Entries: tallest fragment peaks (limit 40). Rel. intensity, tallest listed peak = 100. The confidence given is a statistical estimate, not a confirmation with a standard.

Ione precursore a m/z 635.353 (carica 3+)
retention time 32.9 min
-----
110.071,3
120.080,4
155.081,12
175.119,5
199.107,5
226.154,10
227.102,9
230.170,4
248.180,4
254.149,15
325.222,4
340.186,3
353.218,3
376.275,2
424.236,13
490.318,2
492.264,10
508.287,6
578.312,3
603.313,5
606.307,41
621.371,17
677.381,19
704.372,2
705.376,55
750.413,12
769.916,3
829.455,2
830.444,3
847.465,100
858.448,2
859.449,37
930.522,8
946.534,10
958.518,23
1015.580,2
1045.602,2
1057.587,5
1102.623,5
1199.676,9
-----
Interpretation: (+229.16)-FDNVPGVVPELSFVR (confidence 99%)
Modified residues: a TMT 6/10/11-plex tag on the N-terminus; Calculated mass: 1903.0406 Da; Backbone bonds with an ion: 11 of 14; From protein: Phosphoinositide phospholipase C (CTHT_0023720, G0S514); Taxon: Chaetomium thermophilum
Fragment annotation: y1 (175.119), y4 (508.287), y5 (621.371), y6 (750.413), y7 (847.465), y7++ (424.236), y8 (946.534), y9 (1045.602), y10 (1102.623), y11 (1199.676), b2 (492.264), b3 (606.307), b4 (705.376), b6 (859.449), b7 (958.518), b8 (1057.587), y7-H2O (829.455), y7-NH3 (830.444), a3 (578.312), a4 (677.381), a7 (930.522), int. PG (155.081), int. PE-CO (199.107), int. PE (227.102), int. VPG (254.149), int. PEL (340.186), int. VPGV (353.218), immonium F (120.080), tag ion (230.170)

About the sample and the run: Sample source (organism): Thermochaetoides thermophila. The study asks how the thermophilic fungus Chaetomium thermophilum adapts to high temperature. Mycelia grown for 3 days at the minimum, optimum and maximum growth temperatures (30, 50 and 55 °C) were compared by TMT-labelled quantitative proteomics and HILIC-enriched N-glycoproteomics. Recorded for this sample: strain: CGMCC 3.17990; material: mycelium; medium: CCM medium; time: 3 days growth; temperature: 30, 50 and 55 °C mixed in one TMT set; fraction: 13. Digest: trypsin. The peptide ions were fragmented by HCD; the mass spectrometer was Q Exactive Plus.